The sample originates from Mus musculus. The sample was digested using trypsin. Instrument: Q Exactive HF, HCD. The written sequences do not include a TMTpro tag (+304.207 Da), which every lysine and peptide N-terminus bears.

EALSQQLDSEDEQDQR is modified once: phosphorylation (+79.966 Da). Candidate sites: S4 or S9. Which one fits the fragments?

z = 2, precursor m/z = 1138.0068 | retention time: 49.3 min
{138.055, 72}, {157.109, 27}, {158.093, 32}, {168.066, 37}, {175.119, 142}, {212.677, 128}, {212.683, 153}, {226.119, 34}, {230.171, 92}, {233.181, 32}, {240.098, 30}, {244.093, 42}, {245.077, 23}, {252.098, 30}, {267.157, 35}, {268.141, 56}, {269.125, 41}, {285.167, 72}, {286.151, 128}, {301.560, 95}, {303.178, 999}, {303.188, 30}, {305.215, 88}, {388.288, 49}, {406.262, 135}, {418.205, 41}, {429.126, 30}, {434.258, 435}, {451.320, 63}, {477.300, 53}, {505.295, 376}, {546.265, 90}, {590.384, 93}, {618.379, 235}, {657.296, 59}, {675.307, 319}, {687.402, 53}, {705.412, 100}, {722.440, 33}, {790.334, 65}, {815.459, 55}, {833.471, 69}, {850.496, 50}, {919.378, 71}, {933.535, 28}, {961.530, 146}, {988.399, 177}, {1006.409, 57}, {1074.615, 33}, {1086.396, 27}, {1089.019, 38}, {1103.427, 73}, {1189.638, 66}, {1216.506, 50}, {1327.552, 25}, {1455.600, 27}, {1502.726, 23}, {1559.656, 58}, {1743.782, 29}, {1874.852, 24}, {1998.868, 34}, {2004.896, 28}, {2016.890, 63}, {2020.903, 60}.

For b4 at 705.412, b5 at 833.471 and b6 at 961.530, S9 gives a match and placement on S4 gives none. Site: S9. Peptide: EALSQQLDS[Phospho]EDEQDQR.

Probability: 99%
Identified fragments: 157.109 y1-H2O, 158.093 y1-NH3, 175.119 y1, 244.093 QD internal, 245.077 ED internal, 285.167 y2-H2O, 286.151 y2-NH3, 303.178 y2, 305.215 cleaved tag, 406.262 a1, 418.205 y3, 434.258 b1, 477.300 a2, 505.295 b2, 546.265 y4, 590.384 a3, 618.379 b3, 657.296 y5-H2O, 675.307 y5, 687.402 b4-H2O, 705.412 b4, 790.334 y6, 815.459 b5-H2O, 833.471 b5, 919.378 y7, 933.535 a6, 961.530 b6, 988.399 y8-H3PO4, 1074.615 b7, 1089.019 precursor-H3PO4²⁺, 1103.427 y9-H3PO4, 1189.638 b8, 1216.506 y10-H3PO4, 1502.726 b11-H3PO4, 1559.656 y13-H3PO4, 1743.782 y15-H3PO4, 1874.852 b14-H3PO4